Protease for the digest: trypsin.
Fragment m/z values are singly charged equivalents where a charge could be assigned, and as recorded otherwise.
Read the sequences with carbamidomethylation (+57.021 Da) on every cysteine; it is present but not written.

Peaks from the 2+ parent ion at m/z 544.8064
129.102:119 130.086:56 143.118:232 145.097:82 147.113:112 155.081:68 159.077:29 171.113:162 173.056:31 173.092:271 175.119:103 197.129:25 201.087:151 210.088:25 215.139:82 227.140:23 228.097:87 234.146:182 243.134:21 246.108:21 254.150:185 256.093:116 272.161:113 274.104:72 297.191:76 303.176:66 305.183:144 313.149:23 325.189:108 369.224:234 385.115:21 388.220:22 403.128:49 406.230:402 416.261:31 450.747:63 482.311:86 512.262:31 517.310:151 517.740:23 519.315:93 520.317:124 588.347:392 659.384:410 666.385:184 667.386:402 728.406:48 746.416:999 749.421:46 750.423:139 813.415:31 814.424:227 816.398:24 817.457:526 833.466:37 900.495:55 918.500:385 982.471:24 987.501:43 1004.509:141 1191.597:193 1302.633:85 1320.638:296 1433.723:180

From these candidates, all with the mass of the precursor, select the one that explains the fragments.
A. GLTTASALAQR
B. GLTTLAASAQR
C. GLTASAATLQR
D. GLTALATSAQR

GLTASAATLQR, candidate C. The counts of b and y ions that match are 6 for A, 6 for B, 11 for C and 7 for D.

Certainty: very strong
Marked peaks: 143.118 -> a2, 145.097 -> internal-TA-CO, 155.081 -> internal-TA-H2O, 159.077 -> internal-AS, 171.113 -> b2, 173.092 -> internal-TA, 175.119 -> y1, 197.129 -> internal-LT-H2O, 215.139 -> internal-LT, 254.150 -> b3-H2O, 272.161 -> b3, 303.176 -> y2, 325.189 -> b4-H2O, 416.261 -> y3, 450.747 -> y9-H2O++, 517.310 -> y4, 588.347 -> y5, 659.384 -> y6, 728.406 -> y7-H2O, 746.416 -> y7, 817.457 -> y8, 900.495 -> y9-H2O, 918.500 -> y9